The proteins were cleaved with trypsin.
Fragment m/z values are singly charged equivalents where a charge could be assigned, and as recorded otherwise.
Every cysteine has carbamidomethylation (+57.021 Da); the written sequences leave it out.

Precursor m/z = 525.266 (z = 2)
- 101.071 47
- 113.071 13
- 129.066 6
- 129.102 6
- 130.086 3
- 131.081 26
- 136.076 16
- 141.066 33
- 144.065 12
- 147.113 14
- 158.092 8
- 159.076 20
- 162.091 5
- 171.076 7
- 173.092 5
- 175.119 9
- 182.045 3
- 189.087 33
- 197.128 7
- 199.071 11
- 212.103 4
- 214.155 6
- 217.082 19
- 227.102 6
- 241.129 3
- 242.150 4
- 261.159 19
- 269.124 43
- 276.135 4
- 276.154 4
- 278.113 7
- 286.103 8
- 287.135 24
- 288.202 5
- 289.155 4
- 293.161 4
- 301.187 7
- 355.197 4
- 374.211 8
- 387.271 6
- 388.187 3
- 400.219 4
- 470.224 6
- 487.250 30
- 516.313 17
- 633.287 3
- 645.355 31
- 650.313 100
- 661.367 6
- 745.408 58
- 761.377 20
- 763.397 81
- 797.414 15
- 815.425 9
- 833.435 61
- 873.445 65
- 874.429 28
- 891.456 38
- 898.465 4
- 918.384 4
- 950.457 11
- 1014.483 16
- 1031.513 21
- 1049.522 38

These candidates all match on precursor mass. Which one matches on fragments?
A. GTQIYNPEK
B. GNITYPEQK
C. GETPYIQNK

It is A, GTQIYNPEK. Matches among the b and y ions: 9 for A, 1 for B and 2 for C.

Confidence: 0.99
Fragment matches:
* 147.11 = y1+
* 276.15 = y2+
* 487.25 = y4+
* 650.31 = y5+
* 763.40 = y6+
* 891.46 = y7+
* 159.08 = b2+
* 287.14 = b3+
* 400.22 = b4+
* 129.10 = y1-H2O+
* 130.09 = y1-NH3+
* 355.20 = y3-H2O+
* 470.22 = y4-NH3+
* 633.29 = y5-NH3+
* 873.45 = y7-H2O+
* 874.43 = y7-NH3+
* 141.07 = b2-H2O+
* 269.12 = b3-H2O+
* 131.08 = a2+
* 1049.52 = p+
* 212.10 = internal-NP
* 214.16 = internal-QI-CO
* 227.10 = internal-PE
* 242.15 = internal-QI
* 278.11 = internal-YN
* 101.07 = immonium Q
* 136.08 = immonium Y